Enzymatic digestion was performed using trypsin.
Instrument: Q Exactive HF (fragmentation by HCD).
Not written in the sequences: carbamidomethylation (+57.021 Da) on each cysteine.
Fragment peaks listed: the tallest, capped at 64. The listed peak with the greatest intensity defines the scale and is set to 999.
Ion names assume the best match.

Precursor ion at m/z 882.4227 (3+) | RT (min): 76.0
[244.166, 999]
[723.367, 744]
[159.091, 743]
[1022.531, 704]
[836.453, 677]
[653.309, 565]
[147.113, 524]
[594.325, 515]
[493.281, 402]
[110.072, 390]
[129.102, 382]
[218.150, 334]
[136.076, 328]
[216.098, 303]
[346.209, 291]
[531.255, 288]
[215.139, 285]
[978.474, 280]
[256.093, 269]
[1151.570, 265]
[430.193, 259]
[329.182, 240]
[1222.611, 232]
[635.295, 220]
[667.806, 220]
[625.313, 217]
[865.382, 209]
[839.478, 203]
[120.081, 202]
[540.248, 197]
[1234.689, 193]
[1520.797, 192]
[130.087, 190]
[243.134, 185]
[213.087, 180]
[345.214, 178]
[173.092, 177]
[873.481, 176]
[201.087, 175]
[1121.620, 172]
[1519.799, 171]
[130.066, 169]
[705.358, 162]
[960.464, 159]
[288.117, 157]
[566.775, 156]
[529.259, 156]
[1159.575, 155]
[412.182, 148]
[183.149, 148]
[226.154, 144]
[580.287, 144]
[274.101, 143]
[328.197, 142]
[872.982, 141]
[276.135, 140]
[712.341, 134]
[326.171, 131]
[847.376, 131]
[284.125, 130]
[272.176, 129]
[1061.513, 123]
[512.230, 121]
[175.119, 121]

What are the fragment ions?
723.367	y6
159.091	immonium W
1022.531	y8
836.453	y7
653.309	b5
147.113	y1
594.325	y5
493.281	y4
110.072	immonium H
129.102	y1-H2O
218.150	y2
346.209	y3
531.255	b9-H2O++
215.139	a2
978.474	b8
1151.570	y9
329.182	y3-NH3
1222.611	y10
635.295	b5-H2O
667.806	b12-H2O++
625.313	a5
865.382	b7
120.081	immonium F
130.087	y1-NH3
243.134	b2
213.087	int PD
173.092	int TA
201.087	int AE
705.358	y6-H2O
960.464	b8-H2O
288.117	int TAD
566.775	b10-H2O++
328.197	y3-H2O
276.135	int FQ
326.171	int LPD
847.376	b7-H2O
1061.513	b9-H2O

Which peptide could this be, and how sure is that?
ELCHLPDLTADSAAEWLETFQAK (confident, 99%)

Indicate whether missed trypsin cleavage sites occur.
No missed cleavages.

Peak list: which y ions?
y1, y2, y3, y4, y5, y6, y7, y8, y9 and y10.